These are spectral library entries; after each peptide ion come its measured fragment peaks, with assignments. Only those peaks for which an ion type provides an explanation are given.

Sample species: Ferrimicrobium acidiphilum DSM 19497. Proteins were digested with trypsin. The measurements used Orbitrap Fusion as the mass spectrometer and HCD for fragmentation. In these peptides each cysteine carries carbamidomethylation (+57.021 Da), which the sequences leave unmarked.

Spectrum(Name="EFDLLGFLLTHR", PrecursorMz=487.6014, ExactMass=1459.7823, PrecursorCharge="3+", x=[201.124,229.120,249.124,259.108,374.136,413.227,422.247,478.790,526.311,535.329,592.845,639.395,786.463,843.489], rel=[16,26,21,23,23,54,55,60,76,25,25,58,20,100], assignment=["DL-CO internal","DL internal","a(2)","b(2)-H2O","b(3)-H2O","y(3)","y(7)++","y(8)++","y(4)","y(9)++","y(10)++","y(5)","y(6)","y(7)"])
Confidence: 99%